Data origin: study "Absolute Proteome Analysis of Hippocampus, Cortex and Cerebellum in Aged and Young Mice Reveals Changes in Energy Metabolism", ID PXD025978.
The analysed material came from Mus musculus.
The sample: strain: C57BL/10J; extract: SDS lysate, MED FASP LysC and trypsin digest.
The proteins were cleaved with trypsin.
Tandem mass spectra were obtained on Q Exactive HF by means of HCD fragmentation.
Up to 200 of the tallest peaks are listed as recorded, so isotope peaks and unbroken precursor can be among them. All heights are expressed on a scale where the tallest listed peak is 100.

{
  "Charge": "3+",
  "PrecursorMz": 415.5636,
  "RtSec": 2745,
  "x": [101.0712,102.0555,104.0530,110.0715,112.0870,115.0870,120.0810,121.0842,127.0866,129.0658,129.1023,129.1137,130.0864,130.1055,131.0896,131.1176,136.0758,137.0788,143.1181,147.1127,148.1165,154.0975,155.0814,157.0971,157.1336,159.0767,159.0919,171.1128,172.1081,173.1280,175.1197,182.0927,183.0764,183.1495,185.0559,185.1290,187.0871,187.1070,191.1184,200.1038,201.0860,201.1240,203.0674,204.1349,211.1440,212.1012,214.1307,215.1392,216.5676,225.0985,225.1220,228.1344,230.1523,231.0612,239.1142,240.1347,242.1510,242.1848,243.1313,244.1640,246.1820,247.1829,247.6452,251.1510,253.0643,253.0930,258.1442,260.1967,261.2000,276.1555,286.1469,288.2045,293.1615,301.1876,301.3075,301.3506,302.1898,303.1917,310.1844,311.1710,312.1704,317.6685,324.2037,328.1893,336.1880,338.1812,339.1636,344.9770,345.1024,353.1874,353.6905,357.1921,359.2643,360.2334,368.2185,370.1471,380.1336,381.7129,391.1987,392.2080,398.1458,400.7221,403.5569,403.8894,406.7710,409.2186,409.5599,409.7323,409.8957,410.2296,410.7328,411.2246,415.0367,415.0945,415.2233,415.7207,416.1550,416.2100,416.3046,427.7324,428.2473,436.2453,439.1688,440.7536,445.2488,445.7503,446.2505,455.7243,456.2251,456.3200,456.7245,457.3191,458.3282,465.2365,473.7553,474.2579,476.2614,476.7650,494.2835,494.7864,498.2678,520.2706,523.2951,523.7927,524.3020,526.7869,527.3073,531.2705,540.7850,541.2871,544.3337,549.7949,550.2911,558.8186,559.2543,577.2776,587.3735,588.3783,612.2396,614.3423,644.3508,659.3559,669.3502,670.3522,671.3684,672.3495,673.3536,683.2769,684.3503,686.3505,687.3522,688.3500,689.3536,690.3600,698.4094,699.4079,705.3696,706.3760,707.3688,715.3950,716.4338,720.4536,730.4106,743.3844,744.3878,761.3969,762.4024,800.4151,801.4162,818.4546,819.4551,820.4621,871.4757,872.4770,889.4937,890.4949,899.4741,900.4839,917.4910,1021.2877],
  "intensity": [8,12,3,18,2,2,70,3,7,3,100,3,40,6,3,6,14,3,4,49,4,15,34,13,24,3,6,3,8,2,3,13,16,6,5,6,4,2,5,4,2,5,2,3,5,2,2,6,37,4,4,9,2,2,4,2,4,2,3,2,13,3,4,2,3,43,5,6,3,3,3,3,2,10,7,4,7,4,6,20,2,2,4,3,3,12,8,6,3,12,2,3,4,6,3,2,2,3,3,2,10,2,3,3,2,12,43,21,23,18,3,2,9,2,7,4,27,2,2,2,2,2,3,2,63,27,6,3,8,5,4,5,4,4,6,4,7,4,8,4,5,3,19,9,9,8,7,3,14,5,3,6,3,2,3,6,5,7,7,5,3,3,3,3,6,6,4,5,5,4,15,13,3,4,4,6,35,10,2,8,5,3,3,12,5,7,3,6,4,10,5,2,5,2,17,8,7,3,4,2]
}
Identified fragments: a1 101.0712; immonium E 102.0555; immonium R-17 112.0870; y1-18 129.1023; immonium R 129.1137; y1-17 130.0864; y1-18+i 130.1055; y1-17+i 131.0896; y1 147.1127; y1+i 148.1165; a2 172.1081; b2-18 182.0927; b2-17 183.0764; b2 200.1038; AGV internal 228.1344; b3-18 239.1142; AIG internal 242.1510; y2-18 258.1442; y2 276.1555; b4-18 338.1812; b4-17 339.1636; y6^2 353.1874; y6^2+i 353.6905; b8-18^2 368.2185; y7-18^2 400.7221; b5-18 409.2186; prec-18^3 409.5599; y7^2 409.7323; prec-18^3+i 409.8957; prec-18^3+2i 410.2296; y8-18^2 436.2453; y8^2 445.2488; y8^2+i 445.7503; y8^2+2i 446.2505; b10-18^2 476.2614; b10-18^2+i 476.7650; y10^2 523.2951; y10^2+i 523.7927; b11-18^2 540.7850; b11-18^2+i 541.2871; b11^2 549.7949; b11^2+i 550.2911; y11^2 558.8186; y6-18 687.3522; y6-18+i 688.3500; y6-18+2i 689.3536; y6 705.3696; y6+i 706.3760; y7 818.4546; y7+i 819.4551; y7+2i 820.4621; y8-18 871.4757; y8-18+i 872.4770; y8 889.4937; y8+i 890.4949
Top hit: QAGVAIGRLCEK
Certainty: 90%
Close rivals: none close
Precursor error: -1.4 ppm; Explained intensity: 46%; Backbone bonds with an ion: 7 of 11; Protein: PHD finger-like domain-containing protein 5A (Phf5a, P83870); Position in protein: 14-25; Taxon: Mus musculus; Precursor neutral mass: 1243.669 Da; Order not fixed by the main ion series: G3-V4, G7-C10